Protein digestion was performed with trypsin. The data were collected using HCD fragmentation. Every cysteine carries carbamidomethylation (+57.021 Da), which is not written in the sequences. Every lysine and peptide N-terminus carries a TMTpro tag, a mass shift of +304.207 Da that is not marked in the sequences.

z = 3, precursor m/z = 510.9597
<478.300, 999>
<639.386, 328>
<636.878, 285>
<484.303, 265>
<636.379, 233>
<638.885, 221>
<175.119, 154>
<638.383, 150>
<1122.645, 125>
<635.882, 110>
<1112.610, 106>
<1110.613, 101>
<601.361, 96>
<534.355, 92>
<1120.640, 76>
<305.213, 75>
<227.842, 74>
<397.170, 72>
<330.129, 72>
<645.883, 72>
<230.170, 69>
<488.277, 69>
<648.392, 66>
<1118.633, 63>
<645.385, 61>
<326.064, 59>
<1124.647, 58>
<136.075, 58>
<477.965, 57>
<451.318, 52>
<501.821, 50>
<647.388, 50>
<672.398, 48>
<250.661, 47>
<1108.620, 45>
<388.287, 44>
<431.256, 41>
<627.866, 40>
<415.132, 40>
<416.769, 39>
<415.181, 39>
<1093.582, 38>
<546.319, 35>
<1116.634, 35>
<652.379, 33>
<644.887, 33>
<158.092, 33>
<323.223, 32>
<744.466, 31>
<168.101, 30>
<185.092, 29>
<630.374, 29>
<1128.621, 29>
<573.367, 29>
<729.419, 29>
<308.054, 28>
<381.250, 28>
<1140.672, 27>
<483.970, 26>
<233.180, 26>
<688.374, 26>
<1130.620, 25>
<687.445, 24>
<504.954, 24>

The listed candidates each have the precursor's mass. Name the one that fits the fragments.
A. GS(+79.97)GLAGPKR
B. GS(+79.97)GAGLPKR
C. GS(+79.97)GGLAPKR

(A)
Matched fragment ions of the b and y series: 4 for A, 2 for B and 2 for C.

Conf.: almost certain, 99%
Fragment ions: 158.092 (y1-NH3), 175.119 (y1), 305.213 (tag ion), 381.250 (y4^2), 416.769 (y5^2), 431.256 (b2-H3PO4), 478.300 (precursor-H3PO4^3), 488.277 (b3-H3PO4), 501.821 (y7^2), 504.954 (precursor-H2O^3), 601.361 (b4-H3PO4), 672.398 (b5-H3PO4), 687.445 (y3-NH3), 729.419 (b6-H3PO4), 744.466 (y4-NH3)